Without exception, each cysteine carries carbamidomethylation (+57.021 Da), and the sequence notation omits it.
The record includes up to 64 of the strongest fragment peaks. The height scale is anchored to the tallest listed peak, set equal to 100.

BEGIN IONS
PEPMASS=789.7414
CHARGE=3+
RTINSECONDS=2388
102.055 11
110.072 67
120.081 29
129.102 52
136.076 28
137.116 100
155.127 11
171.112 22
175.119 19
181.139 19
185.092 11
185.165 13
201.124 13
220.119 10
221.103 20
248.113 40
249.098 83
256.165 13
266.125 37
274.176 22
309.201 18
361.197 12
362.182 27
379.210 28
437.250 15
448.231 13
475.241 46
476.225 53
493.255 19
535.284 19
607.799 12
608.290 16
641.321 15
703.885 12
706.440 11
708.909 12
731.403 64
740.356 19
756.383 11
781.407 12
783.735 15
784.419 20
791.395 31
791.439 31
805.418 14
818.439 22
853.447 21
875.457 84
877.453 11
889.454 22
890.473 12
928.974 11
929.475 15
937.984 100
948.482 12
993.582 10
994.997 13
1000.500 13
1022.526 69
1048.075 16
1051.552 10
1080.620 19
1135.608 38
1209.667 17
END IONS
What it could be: {"QHLNPPGGKTSDIFGSPVTATSR": "firm"}
PTMs: none
Elemental formula: C102H163N31O34
Monoisotopic mass: 2366.1979 Da
Mass error: +1.9 ppm
Share of listed intensity explained: 60%
Bonds covered: 11 of 22
Protein match: Jupiter microtubule associated homolog 2 (JPT2, Q9H910)
Assigned peaks:
- Imm-H, 110.072
- Imm-F, 120.081
- y1, 175.119
- int(SP), 185.092
- int(VT), 201.124
- b2-H2O, 248.113
- b2-NH3, 249.098
- b2, 266.125
- b3-H2O, 361.197
- b3-NH3, 362.182
- b3, 379.210
- int(PPGGK), 437.250
- b4-H2O, 475.241
- b4-NH3, 476.225
- b4, 493.255
- y5, 535.284
- b12-H2O++, 607.799
- b12-NH3++, 608.290
- y7, 731.403
- precursor-H2O+++, 783.735
- y8, 818.439
- y9, 875.457
- y18++, 889.454
- y19-H2O++, 928.974
- y19-NH3++, 929.475
- y19++, 937.984
- y20++, 994.997
- y10, 1022.526
- y21++, 1051.552
- y11, 1135.608

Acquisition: The biological source of the sample is Homo sapiens. Protein digestion was performed with trypsin. The peptide ions were fragmented by HCD.